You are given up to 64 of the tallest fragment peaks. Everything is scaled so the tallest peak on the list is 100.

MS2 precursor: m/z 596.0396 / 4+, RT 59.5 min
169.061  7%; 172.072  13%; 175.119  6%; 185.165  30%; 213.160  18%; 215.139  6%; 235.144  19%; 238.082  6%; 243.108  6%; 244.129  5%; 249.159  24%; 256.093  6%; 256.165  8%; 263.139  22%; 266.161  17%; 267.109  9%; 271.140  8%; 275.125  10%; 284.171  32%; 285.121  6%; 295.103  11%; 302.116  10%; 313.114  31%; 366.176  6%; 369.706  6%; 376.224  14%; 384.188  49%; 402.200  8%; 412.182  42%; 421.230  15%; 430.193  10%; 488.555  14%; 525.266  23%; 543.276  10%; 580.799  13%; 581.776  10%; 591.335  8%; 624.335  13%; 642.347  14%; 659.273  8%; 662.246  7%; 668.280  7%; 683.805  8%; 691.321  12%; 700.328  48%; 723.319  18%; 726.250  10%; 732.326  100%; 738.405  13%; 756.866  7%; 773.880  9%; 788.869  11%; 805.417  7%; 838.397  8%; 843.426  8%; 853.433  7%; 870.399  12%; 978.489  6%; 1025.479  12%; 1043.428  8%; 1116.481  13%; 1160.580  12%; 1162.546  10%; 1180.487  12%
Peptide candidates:
1. EGSGVLVYLPGM[Oxidation]HGDDFGIHHK 99%
Share of listed intensity explained: 70%
Cleavages seen: 13 of 21
Source protein: 3,4-dihydroxy-2-butanone 4-phosphate synthase (ribBA, Q1D6W6)
Location: 289-310
Protein's organism: Myxococcus xanthus
Assignments:
| m/z | ion |
|---|---|
| 169.061 | b2-H2O |
| 185.165 | int(VL-CO) |
| 213.160 | int(VL) |
| 235.144 | int(VY-CO) |
| 244.129 | int(SGV) |
| 256.093 | b3-H2O |
| 263.139 | int(VY) |
| 266.161 | y2-H2O |
| 275.125 | int(HH) |
| 284.171 | y2 |
| 302.116 | int(PGM[Oxidation]) |
| 313.114 | b4-H2O |
| 369.706 | y6(2+) |
| 376.224 | int(LVY) |
| 402.200 | a5 |
| 412.182 | b5-H2O |
| 421.230 | y3 |
| 430.193 | b5 |
| 488.555 | y13(3+) |
| 525.266 | b6-H2O |
| 543.276 | b6 |
| 581.776 | y10(2+) |
| 591.335 | y5 |
| 624.335 | b7-H2O |
| 642.347 | b7 |
| 683.805 | y12(2+) |
| 700.328 | y13-CH4SO(2+) |
| 723.319 | y13-H2O(2+) |
| 732.326 | y13(2+) |
| 738.405 | y6 |
| 756.866 | y14-CH4SO(2+) |
| 788.869 | y14(2+) |
| 805.417 | b8 |
| 838.397 | y15-CH4SO(2+) |
| 853.433 | y7 |
| 870.399 | y15(2+) |
| 1025.479 | y9 |
| 1162.546 | y10 |

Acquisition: Sample species: Myxococcus xanthus DK 1622. Sample details: strain: DK1622 derivative. Proteolysis was carried out with trypsin. Recorded on Q Exactive.